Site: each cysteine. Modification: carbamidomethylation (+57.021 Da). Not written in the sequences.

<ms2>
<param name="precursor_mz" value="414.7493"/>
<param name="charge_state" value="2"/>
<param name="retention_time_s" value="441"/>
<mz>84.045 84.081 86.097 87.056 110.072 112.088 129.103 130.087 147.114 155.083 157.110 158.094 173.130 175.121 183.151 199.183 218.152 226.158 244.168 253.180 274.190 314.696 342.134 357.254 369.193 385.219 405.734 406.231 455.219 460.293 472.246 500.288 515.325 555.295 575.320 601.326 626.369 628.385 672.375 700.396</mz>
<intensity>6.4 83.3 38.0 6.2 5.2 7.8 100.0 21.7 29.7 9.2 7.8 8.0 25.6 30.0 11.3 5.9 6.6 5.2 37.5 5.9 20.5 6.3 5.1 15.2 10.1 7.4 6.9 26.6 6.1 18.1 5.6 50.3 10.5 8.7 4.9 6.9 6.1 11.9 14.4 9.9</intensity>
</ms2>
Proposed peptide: KVDEPIK
Confidence: fairly high, 95%
Competing matches: none
Mods: none; Molecular formula: C37H65N9O12; Theoretical neutral mass: 827.4753 Da; Precursor mass error: +10.6 ppm; Matched intensity: 47%; Bonds covered: 4 of 6; Taxon: Saccharomyces cerevisiae; Measured neutral mass: 827.484 Da; Residues the ladder does not order: D3-E4, P5-I6
Peaks accounted for:
ion	m/z
y1-H2O	129.103
Imm-K-NH3	84.081
Imm-L/I	86.097
y1	147.114
y1-NH3	130.087
y3	357.254
y6	700.396
y5	601.326
Imm-E-H2O	84.045
b4-NH3	455.219
b4	472.246
internal-DEP	342.134

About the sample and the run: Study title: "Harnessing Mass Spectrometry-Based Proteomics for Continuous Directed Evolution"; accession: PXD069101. Organism: Saccharomyces cerevisiae. Conditions of this sample: method: nano C18 LC, Orbitrap Fusion DDA, label-free. For digestion, trypsin was used. The technique used to fragment the peptides was HCD.